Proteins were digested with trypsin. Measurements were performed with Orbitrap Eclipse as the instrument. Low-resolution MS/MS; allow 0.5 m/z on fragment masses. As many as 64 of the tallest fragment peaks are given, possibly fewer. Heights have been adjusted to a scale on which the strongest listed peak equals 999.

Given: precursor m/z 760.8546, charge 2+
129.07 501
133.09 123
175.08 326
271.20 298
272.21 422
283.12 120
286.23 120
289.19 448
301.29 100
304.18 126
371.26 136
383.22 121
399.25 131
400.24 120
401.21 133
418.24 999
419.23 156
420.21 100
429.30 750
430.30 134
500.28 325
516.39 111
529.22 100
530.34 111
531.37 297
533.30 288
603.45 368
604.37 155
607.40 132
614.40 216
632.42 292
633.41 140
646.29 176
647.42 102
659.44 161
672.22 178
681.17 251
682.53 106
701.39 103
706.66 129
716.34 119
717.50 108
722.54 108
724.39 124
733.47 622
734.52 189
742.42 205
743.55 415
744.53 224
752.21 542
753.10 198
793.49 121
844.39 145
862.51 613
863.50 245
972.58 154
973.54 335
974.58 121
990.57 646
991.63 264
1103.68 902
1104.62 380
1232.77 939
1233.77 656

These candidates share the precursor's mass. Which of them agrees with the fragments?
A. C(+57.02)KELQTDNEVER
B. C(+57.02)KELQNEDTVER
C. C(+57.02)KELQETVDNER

It is C, C(+57.02)KELQETVDNER.

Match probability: 0.99
Peaks accounted for: {"133.09": "a1", "175.08": "y1", "271.20": "b2-H2O", "272.21": "b2-NH3", "286.23": "y2-H2O", "289.19": "b2", "304.18": "y2", "401.21": "b3-NH3 or y3-NH3", "418.24": "b3 or y3", "516.39": "y4-NH3", "531.37": "b4", "533.30": "y4", "614.40": "y5-H2O", "632.42": "y5", "633.41": "y5 13C", "659.44": "b5", "681.17": "y11^2", "733.47": "y6", "734.52": "y6 13C", "752.21": "p-H2O^2", "862.51": "y7", "863.50": "y7 13C", "972.58": "y8-H2O", "973.54": "y8-NH3", "974.58": "y8-NH3 13C", "990.57": "y8", "991.63": "y8 13C", "1103.68": "y9", "1104.62": "y9 13C", "1232.77": "y10", "1233.77": "y10 13C"}